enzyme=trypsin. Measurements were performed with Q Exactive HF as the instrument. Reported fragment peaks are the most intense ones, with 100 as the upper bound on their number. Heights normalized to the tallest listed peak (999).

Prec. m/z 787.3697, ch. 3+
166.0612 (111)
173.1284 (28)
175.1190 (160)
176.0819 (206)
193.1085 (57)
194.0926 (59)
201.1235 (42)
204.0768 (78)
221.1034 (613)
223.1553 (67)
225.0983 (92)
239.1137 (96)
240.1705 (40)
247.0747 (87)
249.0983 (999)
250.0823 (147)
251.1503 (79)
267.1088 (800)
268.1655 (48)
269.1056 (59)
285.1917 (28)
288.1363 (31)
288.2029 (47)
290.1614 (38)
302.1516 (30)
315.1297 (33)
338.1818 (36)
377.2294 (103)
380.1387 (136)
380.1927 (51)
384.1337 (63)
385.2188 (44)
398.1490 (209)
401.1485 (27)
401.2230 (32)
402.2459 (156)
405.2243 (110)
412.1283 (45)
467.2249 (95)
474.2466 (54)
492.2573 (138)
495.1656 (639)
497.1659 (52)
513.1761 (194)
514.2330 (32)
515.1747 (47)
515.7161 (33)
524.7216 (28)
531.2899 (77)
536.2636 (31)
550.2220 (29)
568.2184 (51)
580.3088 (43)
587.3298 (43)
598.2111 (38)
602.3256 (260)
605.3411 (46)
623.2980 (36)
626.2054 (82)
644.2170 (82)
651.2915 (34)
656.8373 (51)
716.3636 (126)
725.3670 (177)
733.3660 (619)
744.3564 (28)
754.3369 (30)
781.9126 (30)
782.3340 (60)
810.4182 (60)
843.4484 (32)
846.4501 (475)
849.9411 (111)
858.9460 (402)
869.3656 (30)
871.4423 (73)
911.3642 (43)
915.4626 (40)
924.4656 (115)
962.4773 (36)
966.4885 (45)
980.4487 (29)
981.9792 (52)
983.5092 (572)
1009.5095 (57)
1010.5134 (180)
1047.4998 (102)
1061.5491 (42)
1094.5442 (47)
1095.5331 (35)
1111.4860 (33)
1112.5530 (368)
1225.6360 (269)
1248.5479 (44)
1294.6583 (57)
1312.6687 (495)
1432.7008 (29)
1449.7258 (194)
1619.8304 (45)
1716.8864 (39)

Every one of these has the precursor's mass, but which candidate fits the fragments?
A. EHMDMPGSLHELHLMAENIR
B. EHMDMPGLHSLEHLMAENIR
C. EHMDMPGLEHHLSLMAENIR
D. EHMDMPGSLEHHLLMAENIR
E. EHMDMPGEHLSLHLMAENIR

Final answer: B, EHMDMPGLHSLEHLMAENIR.

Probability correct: 0.99
Annotation: 173.1284 (SL-CO internal) | 175.1190 (y1+) | 201.1235 (SL internal) | 223.1553 (LH-CO internal) | 225.0983 (HS internal) | 239.1137 (a2+) | 247.0747 (MD internal) | 249.0983 (b2-H2O+) | 251.1503 (LH internal) | 267.1088 (b2+) | 268.1655 (PGL internal) | 269.1056 (HM internal) | 288.2029 (y2+) | 315.1297 (AEN internal) | 338.1818 (LHS internal) | 380.1387 (b3-H2O+) | 380.1927 (LEH internal) | 384.1337 (HMD internal) | 385.2188 (y3-NH3+) | 398.1490 (b3+) | 401.1485 (DMPG internal) | 402.2459 (y3+) | 405.2243 (PGLH internal) | 467.2249 (HSLE internal) | 492.2573 (y8++) | 495.1656 (b4-H2O+) | 513.1761 (b4+) | 515.1747 (HMDM internal) | 515.7161 (b9-H2O++) | 524.7216 (b9++) | 531.2899 (y4+) | 602.3256 (y5+) | 605.3411 (PGLHSL internal) | 626.2054 (b5-H2O+) | 644.2170 (b5+) | 656.8373 (y11++) | 716.3636 (y12-H2O++) | 725.3670 (y12++) | 733.3660 (y6+) | 744.3564 (y19+++) | 781.9126 (y13++) | 810.4182 (y14++) | 846.4501 (y7+) | 849.9411 (y15-H2O++) | 858.9460 (y15++) | 915.4626 (y16-H2O++) | 924.4656 (y16++) | 966.4885 (y8-NH3+) | 981.9792 (y17++) | 983.5092 (y8+) | 1047.4998 (y18++) | 1094.5442 (y9-H2O+) | 1095.5331 (y9-NH3+) | 1112.5530 (y9+) | 1225.6360 (y10+) | 1248.5479 (b11+) | 1294.6583 (y11-H2O+) | 1312.6687 (y11+) | 1432.7008 (y12-NH3+) | 1449.7258 (y12+) | 1619.8304 (y14+) | 1716.8864 (y15+)